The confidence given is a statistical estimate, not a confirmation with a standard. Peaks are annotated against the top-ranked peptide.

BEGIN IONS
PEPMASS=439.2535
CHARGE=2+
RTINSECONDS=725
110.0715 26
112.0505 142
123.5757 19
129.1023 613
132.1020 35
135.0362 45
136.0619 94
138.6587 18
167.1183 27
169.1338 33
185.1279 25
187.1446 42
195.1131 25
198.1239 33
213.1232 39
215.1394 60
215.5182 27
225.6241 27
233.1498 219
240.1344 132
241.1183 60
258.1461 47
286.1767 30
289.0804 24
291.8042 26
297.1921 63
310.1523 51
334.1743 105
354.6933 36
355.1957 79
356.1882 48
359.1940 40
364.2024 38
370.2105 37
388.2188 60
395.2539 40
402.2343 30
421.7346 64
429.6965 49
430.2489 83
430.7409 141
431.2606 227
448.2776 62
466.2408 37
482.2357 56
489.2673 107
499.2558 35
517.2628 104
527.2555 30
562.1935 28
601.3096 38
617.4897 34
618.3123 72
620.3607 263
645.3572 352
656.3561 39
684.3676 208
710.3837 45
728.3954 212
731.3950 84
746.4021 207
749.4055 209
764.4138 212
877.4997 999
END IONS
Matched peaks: 132.1020 -> y1 | 233.1498 -> y2 | 448.2776 -> y4 | 620.3607 -> y6 | 749.4055 -> y7 | 258.1461 -> b2 | 359.1940 -> b3 | 517.2628 -> b5 | 645.3572 -> b6 | 746.4021 -> b7 | 215.1394 -> y2-H2O | 731.3950 -> y7-H2O | 240.1344 -> b2-H2O | 241.1183 -> b2-NH3 | 499.2558 -> b5-H2O | 728.3954 -> b7-H2O | 489.2673 -> a5 | 430.2489 -> p-H2O^2 | 430.7409 -> p-NH3^2 | 877.4997 -> p | 388.2188 -> internal-TASK
Call: KETASKTL
Conf.: 0.99
Mods: none | Molecular formula: C37H68N10O14 | Error: +0.9 ppm | Matched intensity: 54% | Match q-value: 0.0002 | Taxon: Homo sapiens | Measured neutral mass: 876.492 Da

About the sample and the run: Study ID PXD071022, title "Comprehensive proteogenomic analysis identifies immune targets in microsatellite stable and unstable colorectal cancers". Sample organism: Homo sapiens. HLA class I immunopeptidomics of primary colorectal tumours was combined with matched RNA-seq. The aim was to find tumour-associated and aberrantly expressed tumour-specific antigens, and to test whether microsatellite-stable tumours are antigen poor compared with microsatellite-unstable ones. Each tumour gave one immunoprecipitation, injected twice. The peptides were not produced by a protease digestion step. The data come from Orbitrap Ascend.